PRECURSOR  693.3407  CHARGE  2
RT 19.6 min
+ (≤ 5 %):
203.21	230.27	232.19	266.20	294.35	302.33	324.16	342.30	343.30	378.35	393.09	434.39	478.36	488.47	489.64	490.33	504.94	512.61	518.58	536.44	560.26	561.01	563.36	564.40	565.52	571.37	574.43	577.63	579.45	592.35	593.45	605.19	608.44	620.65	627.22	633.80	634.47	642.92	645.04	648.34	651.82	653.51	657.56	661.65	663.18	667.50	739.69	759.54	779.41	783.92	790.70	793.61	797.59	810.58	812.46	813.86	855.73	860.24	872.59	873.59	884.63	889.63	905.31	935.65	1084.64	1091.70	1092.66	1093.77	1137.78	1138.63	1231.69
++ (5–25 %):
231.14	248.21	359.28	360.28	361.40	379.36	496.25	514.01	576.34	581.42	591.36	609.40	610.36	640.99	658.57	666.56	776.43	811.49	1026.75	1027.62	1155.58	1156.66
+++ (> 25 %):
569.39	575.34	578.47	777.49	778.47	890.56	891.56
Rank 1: TEEK[Label:13C(6)15N(2)]ISDSEGFK[Label:13C(6)15N(2)]
Chance of being right: 99%
Elemental formula: C46[13C]12H92N10[15N]4O24 | Matched intensity: 69% | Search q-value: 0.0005 | From protein: Splicing factor, proline- and glutamine-rich (Sfpq, Q8VIJ6) | Position in protein: 260-271 | Organism: Mus musculus | Measured neutral mass: 1384.667 Da | Order not shown by the fragments: T1-E2, S6-D7
Marked peaks: a2 at 203.21, b2 at 231.14, y2 at 302.33, y3 at 359.28, b3 at 360.28, b4-H2O at 478.36, y4 at 488.47, y4 isotope at 489.64, b4 at 496.25, y10-H2O^2 at 569.39, y5 at 575.34, y5 isotope at 576.34, y10^2 at 578.47, a5 at 581.42, b5-H2O at 591.36, b5 at 609.40, b5 isotope at 610.36, y7 at 777.49, y7 isotope at 778.47, b7 at 811.49, b7 isotope at 812.46, y8-H2O at 872.59, y8 at 890.56, y8 isotope at 891.56, y9 at 1026.75, b10 at 1084.64, y10-NH3 at 1138.63, y10 at 1155.58, y10 isotope at 1156.66, b11 at 1231.69

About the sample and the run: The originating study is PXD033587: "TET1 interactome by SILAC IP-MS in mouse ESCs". Biological source: Mus musculus. Experimental condition: material: embryonic stem cells; silac mix: empty vector IP (light) vs Tet1 FLAG IP (heavy). Proteins were subjected to digestion with trypsin. Acquisition details: instrument LTQ Orbitrap Velos, fragmentation CID. The fragment scans are low resolution (about ±0.5 m/z).